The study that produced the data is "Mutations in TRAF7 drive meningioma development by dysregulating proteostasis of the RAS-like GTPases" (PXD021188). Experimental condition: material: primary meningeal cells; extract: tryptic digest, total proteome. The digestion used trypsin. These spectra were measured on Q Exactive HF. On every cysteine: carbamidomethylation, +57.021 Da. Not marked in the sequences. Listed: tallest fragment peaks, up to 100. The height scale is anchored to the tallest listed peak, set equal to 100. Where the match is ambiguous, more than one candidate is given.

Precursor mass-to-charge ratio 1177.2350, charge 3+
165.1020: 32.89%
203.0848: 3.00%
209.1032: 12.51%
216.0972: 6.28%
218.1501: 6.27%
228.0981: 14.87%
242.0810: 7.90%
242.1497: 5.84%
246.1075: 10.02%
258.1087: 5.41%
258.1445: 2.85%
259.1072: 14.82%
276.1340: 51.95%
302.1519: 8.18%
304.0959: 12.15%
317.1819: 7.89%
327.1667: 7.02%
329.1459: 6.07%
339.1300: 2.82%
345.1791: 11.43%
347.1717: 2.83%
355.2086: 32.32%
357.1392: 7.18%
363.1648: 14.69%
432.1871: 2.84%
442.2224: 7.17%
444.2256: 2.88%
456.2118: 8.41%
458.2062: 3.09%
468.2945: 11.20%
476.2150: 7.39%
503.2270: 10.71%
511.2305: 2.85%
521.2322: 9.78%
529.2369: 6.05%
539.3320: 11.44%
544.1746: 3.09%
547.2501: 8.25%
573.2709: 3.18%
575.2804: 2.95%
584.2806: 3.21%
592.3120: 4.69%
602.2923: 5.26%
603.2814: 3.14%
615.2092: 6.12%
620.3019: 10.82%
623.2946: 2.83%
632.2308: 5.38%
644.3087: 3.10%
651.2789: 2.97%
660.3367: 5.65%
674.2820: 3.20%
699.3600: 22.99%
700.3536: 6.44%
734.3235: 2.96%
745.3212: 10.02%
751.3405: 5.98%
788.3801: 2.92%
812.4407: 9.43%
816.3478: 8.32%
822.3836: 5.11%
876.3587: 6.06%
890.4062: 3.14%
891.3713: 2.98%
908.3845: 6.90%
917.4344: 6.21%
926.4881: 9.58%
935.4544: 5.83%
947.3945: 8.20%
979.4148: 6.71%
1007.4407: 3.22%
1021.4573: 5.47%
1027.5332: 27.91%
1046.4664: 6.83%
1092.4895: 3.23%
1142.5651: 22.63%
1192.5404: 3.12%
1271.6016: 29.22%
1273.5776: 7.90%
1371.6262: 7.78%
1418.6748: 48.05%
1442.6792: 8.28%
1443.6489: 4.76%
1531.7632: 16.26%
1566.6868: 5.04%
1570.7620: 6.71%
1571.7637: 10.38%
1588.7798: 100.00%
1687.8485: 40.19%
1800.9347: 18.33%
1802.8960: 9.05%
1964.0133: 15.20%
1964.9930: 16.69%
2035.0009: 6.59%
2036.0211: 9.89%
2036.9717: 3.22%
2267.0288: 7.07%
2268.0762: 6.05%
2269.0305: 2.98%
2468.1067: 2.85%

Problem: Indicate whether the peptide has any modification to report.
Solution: Yes, specifically oxidation on M7.

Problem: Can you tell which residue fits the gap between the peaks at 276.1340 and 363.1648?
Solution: The distance between the peaks is 87.0308, which fits the residue mass of serine (S), 87.0320.

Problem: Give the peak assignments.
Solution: 218.1501 y2 +AK | 355.2086 y3 +H | 468.2945 y4 +I | 539.3320 y5 +A | 699.3600 y6 +C | 812.4407 y7 +L | 926.4881 y8 +N | 1027.5332 y9 +T | 1142.5651 y10 +D | 1271.6016 y11 +E | 1418.6748 y12 +F | 1531.7632 y13 +L | 1588.7798 y14 +G | 1687.8485 y15 +V | 1800.9347 y16 +L | 1964.0133 y17 +Y | 2035.0009 y18 +A | 276.1340 b2 +FQ | 363.1648 b3 +S | 521.2322 b5 +SA | 620.3019 b6 +V | 1566.6868 b15 | 1570.7620 y14-H2O | 1571.7637 y14-NH3 | 259.1072 b2-NH3 | 432.1871 b4-H2O | 503.2270 b5-H2O | 602.2923 b6-H2O | 603.2814 b6-NH3 | 592.3120 a6 | 209.1032 HA internal | 216.0972 QS internal | 228.0981 SSA-H2O internal | 242.1497 LQ internal | 246.1075 SSA internal | 258.1087 QE internal | 258.1445 SAV internal | 329.1459 QEA internal | 345.1791 SSAV internal | 2036.0211 y18 13C

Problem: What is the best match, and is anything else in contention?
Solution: FQSSAVM[Oxidation]ALQEASEAYLVGLFEDTNLCAIHAK
Confidence in the match: 0.99

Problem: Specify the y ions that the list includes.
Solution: y2, y3, y4, y5, y6, y7, y8, y9, y10, y11, y12, y13, y14, y15, y16, y17 and y18.

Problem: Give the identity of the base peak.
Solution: The ion y14 accounts for m/z 1588.7798: the last 14 residues (GLFEDTNLCAIHAK), charge 1+.

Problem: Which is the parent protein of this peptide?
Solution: Histone H3.2 (H3C15, Q71DI3), residues 85 to 116.

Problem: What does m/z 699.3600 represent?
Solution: m/z 699.3600, ion y6, the last 6 residues (CAIHAK), charge 1+.